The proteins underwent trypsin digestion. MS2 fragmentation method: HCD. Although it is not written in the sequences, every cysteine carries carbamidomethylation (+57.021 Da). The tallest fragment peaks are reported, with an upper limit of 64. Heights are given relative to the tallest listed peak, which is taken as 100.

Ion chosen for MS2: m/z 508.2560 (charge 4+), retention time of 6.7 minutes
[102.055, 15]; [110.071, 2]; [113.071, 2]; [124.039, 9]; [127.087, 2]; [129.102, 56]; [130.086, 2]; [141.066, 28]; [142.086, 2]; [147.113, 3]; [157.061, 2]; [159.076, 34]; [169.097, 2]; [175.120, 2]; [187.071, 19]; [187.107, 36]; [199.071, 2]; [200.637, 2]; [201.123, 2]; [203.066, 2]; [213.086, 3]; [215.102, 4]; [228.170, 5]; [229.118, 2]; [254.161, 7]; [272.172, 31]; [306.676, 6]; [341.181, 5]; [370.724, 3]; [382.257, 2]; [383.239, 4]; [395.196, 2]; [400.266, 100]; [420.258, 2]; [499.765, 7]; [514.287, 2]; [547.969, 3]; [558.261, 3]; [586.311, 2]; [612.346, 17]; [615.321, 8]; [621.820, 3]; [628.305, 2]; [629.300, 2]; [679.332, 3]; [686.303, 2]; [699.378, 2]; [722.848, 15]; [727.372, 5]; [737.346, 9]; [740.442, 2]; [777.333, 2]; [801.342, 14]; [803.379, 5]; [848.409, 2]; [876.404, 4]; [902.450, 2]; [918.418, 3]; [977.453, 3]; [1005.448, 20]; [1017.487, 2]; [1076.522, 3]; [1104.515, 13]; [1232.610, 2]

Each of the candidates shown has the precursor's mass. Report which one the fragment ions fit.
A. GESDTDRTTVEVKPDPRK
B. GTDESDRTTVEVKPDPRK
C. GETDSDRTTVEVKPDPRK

A, i.e. GESDTDRTTVEVKPDPRK. How many b and y ions does each candidate match? 13 for A, 11 for B and 11 for C.

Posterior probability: 0.90
Peak annotations: 147.113 (y1), 400.266 (y3), 200.637 (y3(2+)), 612.346 (y5), 306.676 (y5(2+)), 740.442 (y6), 370.724 (y6(2+)), 420.258 (y7(2+)), 514.287 (y13(3+)), 547.969 (y14(3+)), 586.311 (y15(3+)), 615.321 (y16(3+)), 187.071 (b2), 129.102 (y1-H2O), 130.086 (y1-NH3), 382.257 (y3-H2O), 383.239 (y3-NH3), 159.076 (a2), 341.181 (int(KPD)), 102.055 (E immonium)